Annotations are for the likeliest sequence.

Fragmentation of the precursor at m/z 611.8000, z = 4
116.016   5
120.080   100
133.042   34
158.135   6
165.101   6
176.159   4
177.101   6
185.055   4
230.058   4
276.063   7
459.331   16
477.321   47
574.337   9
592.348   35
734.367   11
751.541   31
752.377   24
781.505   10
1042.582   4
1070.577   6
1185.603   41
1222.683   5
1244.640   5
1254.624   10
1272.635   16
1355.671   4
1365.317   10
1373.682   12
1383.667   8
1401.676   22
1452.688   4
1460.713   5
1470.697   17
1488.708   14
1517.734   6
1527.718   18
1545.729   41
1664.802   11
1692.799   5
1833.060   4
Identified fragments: 477.32 = y2, 592.35 = y3, 752.38 = y4, 781.51 = b3, 1070.58 = b5, 1185.60 = b6, 1272.64 = b7, 1401.68 = b8, 1488.71 = b9, 1545.73 = b10, 1692.80 = b11, 574.34 = y3-H2O, 734.37 = y4-H2O, 1254.62 = b7-H2O, 1383.67 = b8-H2O, 1470.70 = b9-H2O, 1527.72 = b10-H2O, 1042.58 = a5, 1244.64 = a7, 1373.68 = a8, 1460.71 = a9, 1517.73 = a10, 1664.80 = a11, 276.06 = C[Carbamidomethyl]D internal, 120.08 = immonium F, 133.04 = immonium C(cam)
Suggested sequence: [TMT6plex]-GK[TMT6plex]HEC[Carbamidomethyl]DSESGFC[Carbamidomethyl]DTK[TMT6plex]
Reliability: almost certain, 99%
Could also be: -
Mods: a TMT 6/10/11-plex tag on the N-terminus, a TMT 6/10/11-plex tag on K2, carbamidomethylation on C5, carbamidomethylation on C12 and a TMT 6/10/11-plex tag on K15
Calculated monoisotopic mass: 2443.1716 Da
Bond coverage: 10 of 14
Protein: Uncharacterized protein (NEMVEDRAFT_v1g243682, A7S917)
Organism: Nematostella vectensis
Measured neutral mass: 2443.171 Da
Stretches of unproven order: G1-H3, E4-C5, T14-K15

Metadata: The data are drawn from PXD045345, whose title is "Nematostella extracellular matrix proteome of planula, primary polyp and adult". The sample under study is from Nematostella vectensis. Recorded for this sample: material: decellularized mesoglea (extracellular matrix). Enzymatic digestion was performed using trypsin. Data acquired on Q Exactive.